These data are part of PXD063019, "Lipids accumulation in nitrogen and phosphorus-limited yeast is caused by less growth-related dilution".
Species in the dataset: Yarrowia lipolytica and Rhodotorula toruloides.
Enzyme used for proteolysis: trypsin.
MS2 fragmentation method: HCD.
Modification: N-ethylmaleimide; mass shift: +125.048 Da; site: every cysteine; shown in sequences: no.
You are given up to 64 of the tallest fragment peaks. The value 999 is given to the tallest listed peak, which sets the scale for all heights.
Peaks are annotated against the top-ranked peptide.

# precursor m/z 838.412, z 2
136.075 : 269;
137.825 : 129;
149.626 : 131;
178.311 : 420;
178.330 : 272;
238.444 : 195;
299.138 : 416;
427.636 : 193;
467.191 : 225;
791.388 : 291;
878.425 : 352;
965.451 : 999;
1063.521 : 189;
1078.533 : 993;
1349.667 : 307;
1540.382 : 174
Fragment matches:
- y9, 791.388
- y10 +S, 878.425
- y11 +S, 965.451
- y12 +L, 1078.533
- b4-18, 467.191
- a2, 299.138
- imm(Y), 136.075
Assignment: YYSAILSSGSSTGPSAK
Confidence: good
Also possible: n/a
Molecular formula: C73H114N18O27
Calculated monoisotopic mass: 1674.8101 Da
Bond coverage: 4 of 16
Peptide ends: one end was not made by the enzyme